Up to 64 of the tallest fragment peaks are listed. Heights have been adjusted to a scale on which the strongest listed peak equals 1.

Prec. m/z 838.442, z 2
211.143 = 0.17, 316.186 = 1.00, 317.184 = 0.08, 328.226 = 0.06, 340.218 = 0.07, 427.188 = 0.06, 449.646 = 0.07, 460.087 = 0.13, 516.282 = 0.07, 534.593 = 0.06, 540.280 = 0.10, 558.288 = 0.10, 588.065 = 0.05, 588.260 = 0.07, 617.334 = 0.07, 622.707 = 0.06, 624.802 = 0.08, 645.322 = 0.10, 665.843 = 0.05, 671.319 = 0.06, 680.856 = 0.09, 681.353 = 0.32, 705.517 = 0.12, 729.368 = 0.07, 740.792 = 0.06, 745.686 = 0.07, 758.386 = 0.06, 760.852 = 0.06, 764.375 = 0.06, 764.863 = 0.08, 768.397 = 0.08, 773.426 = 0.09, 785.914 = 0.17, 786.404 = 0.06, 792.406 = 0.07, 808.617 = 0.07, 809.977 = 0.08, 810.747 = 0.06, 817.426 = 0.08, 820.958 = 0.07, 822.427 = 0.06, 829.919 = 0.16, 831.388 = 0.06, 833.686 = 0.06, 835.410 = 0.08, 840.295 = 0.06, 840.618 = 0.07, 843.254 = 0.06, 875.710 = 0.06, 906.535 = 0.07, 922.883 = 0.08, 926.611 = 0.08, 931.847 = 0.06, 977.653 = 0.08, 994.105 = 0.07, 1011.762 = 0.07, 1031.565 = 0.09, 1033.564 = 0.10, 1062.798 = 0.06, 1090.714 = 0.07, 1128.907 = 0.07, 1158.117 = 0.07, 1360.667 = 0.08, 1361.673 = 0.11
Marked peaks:
| m/z | ion |
|---|---|
| 211.143 | b2 |
| 316.186 | y3 |
| 516.282 | b9^2 |
| 540.280 | y5-18 |
| 558.288 | y5 |
| 645.322 | y6 |
| 680.856 | b12^2 |
| 729.368 | b13^2 |
| 785.914 | b14^2 |
| 829.919 | parent-17^2 |
| 1031.565 | b9 |
| 1360.667 | b12 |
| 1361.673 | b12 13C |
Rank 1: LPQIHEAEISNQPLS 90%
Elemental formula: C73H118N20O25
Monoisotopic mass: 1674.8577 Da
Explained intensity: 37%
Backbone bonds with an ion: 6 of 14
Protein match: CUB and zona pellucida-like domain-containing protein 1 (Cuzd1, P70412)
Location: 553-567
Observed mass: 1674.869 Da

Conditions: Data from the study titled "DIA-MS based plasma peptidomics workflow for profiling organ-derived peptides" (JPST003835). Taxon: Mus musculus. Recorded for this sample: material: pancreas; extract: endogenous peptide extract. The workflow contained no protease digestion step. Tandem mass spectra were obtained on timsTOF HT.